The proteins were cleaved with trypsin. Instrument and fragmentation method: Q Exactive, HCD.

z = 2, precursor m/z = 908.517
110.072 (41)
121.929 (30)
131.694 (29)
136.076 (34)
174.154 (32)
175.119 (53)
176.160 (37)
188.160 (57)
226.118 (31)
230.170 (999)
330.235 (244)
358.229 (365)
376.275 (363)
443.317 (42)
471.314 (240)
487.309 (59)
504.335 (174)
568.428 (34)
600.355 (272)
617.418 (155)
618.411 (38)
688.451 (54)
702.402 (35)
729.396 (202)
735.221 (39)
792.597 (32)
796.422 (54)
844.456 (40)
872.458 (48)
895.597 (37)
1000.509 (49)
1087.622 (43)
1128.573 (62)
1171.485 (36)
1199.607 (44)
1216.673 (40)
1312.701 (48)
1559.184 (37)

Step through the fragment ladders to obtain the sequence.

Precursor m/z = 908.517, charge = 2+, neutral mass = 1815.019 Da.

y ions in order from the C-terminus, measured from water plus a proton (19.018):
y1 376.275: +357.257 = K(+229.16)
y2 504.335: +128.060 = Q
y3 617.418: +113.083 = L/I
y4 688.451: +71.033 = A
y 1087.622: +399.171 = residues left unassigned
y 1216.673: +129.051 = E
Remaining mass between the last y ion and MH+: 599.35 = residues left unassigned

The b series goes from the N-terminus, and its starting value is a proton (1.007):
b1 358.229: +357.222 = Q with the terminal +229.16
b2 471.314: +113.085 = L/I
b3 600.355: +129.041 = E
b4 729.396: +129.041 = E
b5 872.458: +143.062 = E(+14.02)
b6 1000.509: +128.051 = Q
b7 1128.573: +128.064 = Q
b8 1199.607: +71.034 = A
b9 1312.701: +113.094 = L/I
From the final b ion to the full peptide (MH+, water subtracted): 485.32 = a gap that may be K(+229.16) + Q (this step gives no order)

Match: [+229.1629]-QLEEE[+14.0157]QQALQK[+229.1629], calculated mass 1815.014 Da. The masses do not tell L from I, so that choice is not read from the ladders.

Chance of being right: 0.90
Fragment annotation: y1 = 376.28, y2 = 504.34, y3 = 617.42, y4 = 688.45, y7 = 1087.62, y8 = 1216.67, b1 = 358.23, b2 = 471.31, b3 = 600.36, b4 = 729.40, b5 = 872.46, b6 = 1000.51, b7 = 1128.57, b8 = 1199.61, b9 = 1312.70, y2-NH3 = 487.31, a1 = 330.24, a2 = 443.32, a5 = 844.46, intact tag = 230.17